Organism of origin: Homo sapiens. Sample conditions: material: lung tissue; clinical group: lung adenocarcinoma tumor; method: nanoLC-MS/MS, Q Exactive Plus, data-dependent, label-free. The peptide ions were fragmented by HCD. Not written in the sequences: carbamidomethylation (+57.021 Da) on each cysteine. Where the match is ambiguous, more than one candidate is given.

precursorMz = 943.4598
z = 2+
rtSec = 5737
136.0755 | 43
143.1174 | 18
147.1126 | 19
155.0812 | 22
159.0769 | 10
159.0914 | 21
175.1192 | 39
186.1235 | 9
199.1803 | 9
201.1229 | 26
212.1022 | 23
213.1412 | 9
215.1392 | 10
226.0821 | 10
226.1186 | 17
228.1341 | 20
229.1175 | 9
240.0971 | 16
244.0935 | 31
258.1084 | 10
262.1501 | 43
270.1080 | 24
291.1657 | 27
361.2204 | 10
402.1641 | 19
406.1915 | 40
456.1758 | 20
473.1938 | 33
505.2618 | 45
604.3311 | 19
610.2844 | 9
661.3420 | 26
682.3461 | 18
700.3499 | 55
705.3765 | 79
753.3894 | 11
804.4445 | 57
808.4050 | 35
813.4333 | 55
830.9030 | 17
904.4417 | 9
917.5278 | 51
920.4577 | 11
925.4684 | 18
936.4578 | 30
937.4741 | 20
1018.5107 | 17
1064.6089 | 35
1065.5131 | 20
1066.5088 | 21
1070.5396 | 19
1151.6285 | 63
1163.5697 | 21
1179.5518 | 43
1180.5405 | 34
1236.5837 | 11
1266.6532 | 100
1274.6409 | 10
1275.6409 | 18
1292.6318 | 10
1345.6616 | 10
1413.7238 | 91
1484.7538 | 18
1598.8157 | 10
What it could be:
* ASENAFDSFLVTVVDSGK (secure)
Mods: none | Molecular formula: C83H128N20O30 | Explained intensity: 49% | Bonds covered: 15 of 17 | Protein: Tenascin (TNC, P24821) | Location: 1551-1568 | Taxon: Homo sapiens
Assigned peaks:
y1	147.11
b2	159.08
y2-H2O	186.12
internal VT	201.12
internal EN-H2O	226.08
internal EN	244.09
b3-H2O	270.11
y3	291.17
b4	402.16
y4	406.19
b5-NH3	456.18
b5	473.19
y5	505.26
y6	604.33
y7	705.38
y8	804.44
y9	917.53
y10	1064.61
y11	1151.63
y12	1266.65
y13	1413.72
y14	1484.75
y15	1598.82